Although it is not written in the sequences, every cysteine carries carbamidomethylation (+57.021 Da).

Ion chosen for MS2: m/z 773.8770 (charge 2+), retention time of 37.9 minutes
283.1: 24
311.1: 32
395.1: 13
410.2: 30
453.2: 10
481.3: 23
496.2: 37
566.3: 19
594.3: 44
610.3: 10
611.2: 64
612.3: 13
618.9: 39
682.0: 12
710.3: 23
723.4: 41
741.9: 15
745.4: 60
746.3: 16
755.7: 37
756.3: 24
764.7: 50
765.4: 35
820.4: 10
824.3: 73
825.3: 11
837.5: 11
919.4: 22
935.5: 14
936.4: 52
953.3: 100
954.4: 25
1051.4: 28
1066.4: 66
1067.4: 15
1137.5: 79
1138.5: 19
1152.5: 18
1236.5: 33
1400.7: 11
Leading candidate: FYVALENVDTTM(ox)K (confident, 99%)
Mods: oxidation on M12; Chemical formula: C69H107N15O23S; Monoisotopic mass: 1545.7385 Da; Precursor error: +0.6 ppm; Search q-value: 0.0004; Precursor neutral mass: 1545.739 Da; Stretches of unproven order: F1-Y2, T11-M12
Fragment assignments: 283.1 (a2+), 311.1 (b2+), 395.1 (y3+), 410.2 (b3+), 453.2 (a4+), 481.3 (b4+), 496.2 (y4+), 566.3 (a5+), 594.3 (b5+), 611.2 (y5+), 612.3 (y5+ 13C), 618.9 (y11++), 710.3 (y6+), 723.4 (b6+), 764.7 (precursor-H2O++), 820.4 (b7-NH3+), 824.3 (y7+), 825.3 (y7+ 13C), 837.5 (b7+), 919.4 (b8-NH3+), 936.4 (b8+), 953.3 (y8+), 954.4 (y8+ 13C), 1051.4 (b9+), 1066.4 (y9+), 1067.4 (y9+ 13C), 1137.5 (y10+), 1138.5 (y10+ 13C), 1152.5 (b10+), 1236.5 (y11+), 1400.7 (b12+)

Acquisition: Synthetic tryptic peptides representing human proteins were made in pools of about 1,000 peptides and measured by LC-MS/MS. Runs differ by peptide pool and by fragmentation method (HCD, CID, ETD, EThCD), to build a spectral library for deep-learning spectrum prediction. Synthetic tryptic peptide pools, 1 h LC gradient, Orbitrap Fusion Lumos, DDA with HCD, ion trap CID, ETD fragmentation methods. The sample: run type: standard; material: synthetic tryptic peptide pool. Fragmented using CID. Fragment tolerance: 0.5 m/z. Origin: chemical peptide synthesis.